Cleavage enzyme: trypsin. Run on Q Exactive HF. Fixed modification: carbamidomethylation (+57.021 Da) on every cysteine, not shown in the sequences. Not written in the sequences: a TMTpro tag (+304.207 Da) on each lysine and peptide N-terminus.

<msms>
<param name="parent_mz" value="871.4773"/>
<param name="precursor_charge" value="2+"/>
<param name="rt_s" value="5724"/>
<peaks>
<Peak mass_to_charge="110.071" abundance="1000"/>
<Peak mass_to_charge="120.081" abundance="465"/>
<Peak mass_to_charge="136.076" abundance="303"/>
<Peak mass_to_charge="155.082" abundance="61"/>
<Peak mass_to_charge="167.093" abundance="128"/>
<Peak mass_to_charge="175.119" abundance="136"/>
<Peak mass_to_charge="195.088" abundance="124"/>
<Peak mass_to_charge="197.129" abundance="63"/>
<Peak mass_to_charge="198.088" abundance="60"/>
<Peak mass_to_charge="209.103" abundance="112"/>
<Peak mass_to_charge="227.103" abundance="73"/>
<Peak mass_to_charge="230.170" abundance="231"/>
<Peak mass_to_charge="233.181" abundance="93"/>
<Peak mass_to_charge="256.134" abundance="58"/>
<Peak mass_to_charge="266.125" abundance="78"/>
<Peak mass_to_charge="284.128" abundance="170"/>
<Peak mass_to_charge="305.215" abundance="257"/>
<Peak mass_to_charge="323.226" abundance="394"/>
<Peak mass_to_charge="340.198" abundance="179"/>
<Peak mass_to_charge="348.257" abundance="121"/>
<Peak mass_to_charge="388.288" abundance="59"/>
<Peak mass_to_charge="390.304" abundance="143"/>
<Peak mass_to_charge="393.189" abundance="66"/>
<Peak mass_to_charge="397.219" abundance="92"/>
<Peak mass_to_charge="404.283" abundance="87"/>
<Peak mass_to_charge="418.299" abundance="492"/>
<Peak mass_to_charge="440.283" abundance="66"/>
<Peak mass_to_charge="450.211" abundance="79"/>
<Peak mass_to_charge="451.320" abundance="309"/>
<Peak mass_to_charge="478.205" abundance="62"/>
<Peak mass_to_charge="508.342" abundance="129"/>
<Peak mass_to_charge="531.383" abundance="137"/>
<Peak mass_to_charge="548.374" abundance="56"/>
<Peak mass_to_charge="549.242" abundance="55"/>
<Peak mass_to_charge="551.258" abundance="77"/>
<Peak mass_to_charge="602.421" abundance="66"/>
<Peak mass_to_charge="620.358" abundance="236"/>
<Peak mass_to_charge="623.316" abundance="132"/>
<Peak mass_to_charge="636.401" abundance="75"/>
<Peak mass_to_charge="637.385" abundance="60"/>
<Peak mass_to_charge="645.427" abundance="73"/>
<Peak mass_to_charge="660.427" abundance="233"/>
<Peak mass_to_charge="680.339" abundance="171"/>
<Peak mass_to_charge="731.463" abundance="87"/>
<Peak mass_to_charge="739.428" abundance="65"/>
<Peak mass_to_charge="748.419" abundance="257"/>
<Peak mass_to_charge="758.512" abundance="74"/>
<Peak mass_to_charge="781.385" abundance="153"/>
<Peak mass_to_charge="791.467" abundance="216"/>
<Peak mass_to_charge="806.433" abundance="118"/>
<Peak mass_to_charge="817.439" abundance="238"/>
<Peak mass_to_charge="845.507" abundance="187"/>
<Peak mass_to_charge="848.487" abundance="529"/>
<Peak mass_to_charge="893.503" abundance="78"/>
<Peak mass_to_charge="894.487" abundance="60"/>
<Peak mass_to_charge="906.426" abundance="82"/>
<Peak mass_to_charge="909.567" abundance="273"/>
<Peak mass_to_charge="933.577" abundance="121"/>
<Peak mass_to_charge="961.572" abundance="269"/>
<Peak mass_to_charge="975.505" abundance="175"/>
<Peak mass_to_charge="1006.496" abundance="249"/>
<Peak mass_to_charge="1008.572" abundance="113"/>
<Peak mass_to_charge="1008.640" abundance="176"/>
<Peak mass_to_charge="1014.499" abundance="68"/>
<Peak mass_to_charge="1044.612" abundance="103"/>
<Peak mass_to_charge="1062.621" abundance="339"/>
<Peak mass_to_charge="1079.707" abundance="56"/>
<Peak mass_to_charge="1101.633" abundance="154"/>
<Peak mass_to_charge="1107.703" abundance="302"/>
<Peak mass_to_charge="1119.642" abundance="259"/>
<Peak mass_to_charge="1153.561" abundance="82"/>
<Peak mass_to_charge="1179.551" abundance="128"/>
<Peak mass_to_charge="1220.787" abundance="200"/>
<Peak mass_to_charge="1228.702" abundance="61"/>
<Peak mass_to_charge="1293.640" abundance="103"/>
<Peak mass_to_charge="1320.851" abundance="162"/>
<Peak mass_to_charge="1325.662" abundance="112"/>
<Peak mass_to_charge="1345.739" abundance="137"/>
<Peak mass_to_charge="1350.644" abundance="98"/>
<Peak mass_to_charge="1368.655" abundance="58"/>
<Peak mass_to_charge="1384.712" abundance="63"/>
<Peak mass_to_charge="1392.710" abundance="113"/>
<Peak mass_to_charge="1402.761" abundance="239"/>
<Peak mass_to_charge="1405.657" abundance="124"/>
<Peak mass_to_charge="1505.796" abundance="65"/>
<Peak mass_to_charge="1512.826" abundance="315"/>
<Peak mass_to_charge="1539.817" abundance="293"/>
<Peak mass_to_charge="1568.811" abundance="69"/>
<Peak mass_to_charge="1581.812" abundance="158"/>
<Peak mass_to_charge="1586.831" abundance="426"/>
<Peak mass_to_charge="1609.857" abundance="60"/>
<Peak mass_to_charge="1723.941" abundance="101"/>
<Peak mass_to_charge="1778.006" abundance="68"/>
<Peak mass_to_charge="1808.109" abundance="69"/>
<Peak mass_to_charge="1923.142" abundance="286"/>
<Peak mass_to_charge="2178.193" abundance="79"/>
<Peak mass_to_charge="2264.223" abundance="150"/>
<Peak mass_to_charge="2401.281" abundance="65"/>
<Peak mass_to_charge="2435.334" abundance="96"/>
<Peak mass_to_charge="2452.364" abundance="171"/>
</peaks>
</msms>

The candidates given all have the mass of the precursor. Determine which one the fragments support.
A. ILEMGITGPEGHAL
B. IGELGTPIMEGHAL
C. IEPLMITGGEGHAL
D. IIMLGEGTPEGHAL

A

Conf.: 99%
Explained peaks: imm. H at 110.071 | internal GHA at 266.125 | tag ion at 305.215 | y3+ at 340.198 | a1+ at 390.304 | y4+ at 397.219 | b1+ at 418.299 | b2+ at 531.383 | y6+ at 623.316 | b3+ at 660.427 | y7+ at 680.339 | y8+ at 781.385 | b4+ at 791.467 | b5+ at 848.487 | a6+ at 933.577 | b6+ at 961.572 | b7-H2O+ at 1044.612 | b7+ at 1062.621 | b8-H2O+ at 1101.633 | b8+ at 1119.642 | b10+ at 1345.739 | b11+ at 1402.761 | b12+ at 1539.817